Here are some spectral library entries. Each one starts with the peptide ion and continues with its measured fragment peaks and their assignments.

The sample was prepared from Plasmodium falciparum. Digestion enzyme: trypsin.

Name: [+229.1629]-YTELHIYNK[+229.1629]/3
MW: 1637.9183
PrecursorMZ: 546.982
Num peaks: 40
110.071 100 immonium H
120.081 1
136.076 4 immonium Y
166.061 1
176.159 1
188.159 1
223.155 6 LH-28 internal
230.170 22 tag ion
234.123 1
248.180 2
249.159 2
251.150 5 LH internal
359.212 2
376.275 11 y1
393.233 3 b1
415.242 1
423.239 6
437.237 13 b5^2+
452.266 1 y5^2+
473.292 2 y2-17
473.328 7
490.318 16 y2
494.281 4 b2
506.280 2
579.298 1
595.328 4 a3
605.313 1 b3-18
619.365 2
620.368 3
623.323 35 b3
636.355 1 y3-17
653.381 32 y3
708.412 6 a4
735.403 1
736.407 43 b4
766.465 11 y4
845.470 2 a5
873.465 4 b5
935.560 2
937.574 2
Match confidence: 0.99

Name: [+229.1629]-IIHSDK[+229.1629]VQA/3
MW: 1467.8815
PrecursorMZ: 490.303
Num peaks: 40
103.039 9
110.071 100 immonium H
120.081 6
133.086 9
175.119 7
200.103 12 y2-18
201.087 10 y2-17
230.170 78 tag ion
248.180 7
283.204 9
297.202 26 b3^2+
315.259 8 a1
330.270 7
340.718 11 b4^2+
343.254 32 b1
369.574 11
375.577 14
378.905 9
384.909 41
389.226 15 b5-18^2+
398.231 42 b5^2+
402.597 18
408.600 21
411.928 7
417.604 5
417.932 13
429.338 5
431.342 26
456.338 62 b2
460.618 8
507.286 7 y7^2+
560.323 13 SDK[+229.1629] internal
576.860 14 b6^2+
593.396 7 b3
612.397 8
631.397 6
656.837 5
659.391 6 SDK[+229.1629]V internal
795.455 7 b5
876.496 8 y6
Match confidence: 0.99